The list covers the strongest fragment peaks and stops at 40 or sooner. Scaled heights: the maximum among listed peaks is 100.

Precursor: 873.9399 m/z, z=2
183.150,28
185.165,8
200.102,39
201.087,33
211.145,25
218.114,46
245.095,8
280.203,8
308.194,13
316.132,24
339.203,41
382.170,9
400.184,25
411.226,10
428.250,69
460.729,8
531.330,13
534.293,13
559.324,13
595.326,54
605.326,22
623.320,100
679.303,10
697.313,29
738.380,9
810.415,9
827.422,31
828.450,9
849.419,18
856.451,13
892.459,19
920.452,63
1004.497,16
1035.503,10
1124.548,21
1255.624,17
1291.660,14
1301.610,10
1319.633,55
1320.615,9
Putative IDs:
#1 PM[Oxidation]APPLPEAPSSQPLQA | 85%
Modified residues: oxidation on M2
Elemental formula: C77H123N19O25S
Theoretical neutral mass: 1745.8658 Da
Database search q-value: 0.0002
Precursor neutral mass: 1745.865 Da
Order not shown by the fragments: P1-M2, P4-L6, P7-E8, P10-Q13, P14-L15, Q16-A17
Explained peaks:
m/z 623.32: b6
m/z 428.25: y4
m/z 920.45: b9
m/z 1319.63: b13
m/z 595.33: a6
m/z 218.11: y2
m/z 339.20: int QPL
m/z 200.10: y2-H2O
m/z 201.09: y2-NH3
m/z 827.42: y8
m/z 183.15: int PL-CO
m/z 211.15: int PL
m/z 400.18: int PSSQ
m/z 316.13: b3
m/z 605.33: int PPLPEA
m/z 1124.55: y11
m/z 892.46: a9
m/z 849.42: b8
m/z 1255.62: b13-CH4SO
m/z 856.45: b9-CH4SO
m/z 308.19: int PPL
m/z 534.29: int PPLPE
m/z 559.32: b6-CH4SO
m/z 1301.61: b13-H2O
m/z 411.23: y4-NH3
m/z 810.42: y8-NH3
m/z 245.10: b2

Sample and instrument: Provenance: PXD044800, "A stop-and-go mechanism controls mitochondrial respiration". The biological material was derived from Saccharomyces cerevisiae. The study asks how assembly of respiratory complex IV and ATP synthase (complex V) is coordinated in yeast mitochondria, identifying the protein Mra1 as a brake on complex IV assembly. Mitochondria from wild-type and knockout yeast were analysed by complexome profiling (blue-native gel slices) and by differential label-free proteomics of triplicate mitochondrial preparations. The sample: material: mitochondria. Enzyme: trypsin. Instrument | Orbitrap Exploris 480.